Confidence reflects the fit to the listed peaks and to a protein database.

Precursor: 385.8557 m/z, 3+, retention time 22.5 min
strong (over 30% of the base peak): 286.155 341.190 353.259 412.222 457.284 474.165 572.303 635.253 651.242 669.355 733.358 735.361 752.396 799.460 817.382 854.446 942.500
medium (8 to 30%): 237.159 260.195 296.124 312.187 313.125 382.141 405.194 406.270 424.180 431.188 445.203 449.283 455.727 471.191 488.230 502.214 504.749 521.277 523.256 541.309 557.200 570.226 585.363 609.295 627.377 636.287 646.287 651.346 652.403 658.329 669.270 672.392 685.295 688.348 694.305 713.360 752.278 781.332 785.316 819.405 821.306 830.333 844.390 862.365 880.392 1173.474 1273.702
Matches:
- FKM[Oxidation]PDM[Oxidation]NIK (90%)
Modifications: oxidation on M3 and oxidation on M6
Elemental formula: C50H82N12O15S2
Intensity explained: 21%
Bond coverage: 5 of 8
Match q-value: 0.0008
Protein: Neuroblast differentiation-associated protein AHNAK (AHNAK, Q09666)
Position in protein: 3531-3539
Taxon: Homo sapiens
Observed mass: 1154.545 Da
Order not fixed by the main ion series: P4-D5, M6-N7, I8-K9
Fragment ions: {"y2": 260.195, "b3-18": 405.194, "y8^2": 504.749, "y4": 521.277, "y5-64": 572.303, "y6-64": 669.355, "y6": 733.358, "y7": 880.392}

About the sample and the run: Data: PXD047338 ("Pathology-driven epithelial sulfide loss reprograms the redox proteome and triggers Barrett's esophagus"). The sample is from Homo sapiens. The sample: material: esophageal biopsy. Proteolysis: trypsin. Analysis was carried out on timsTOF Pro 2.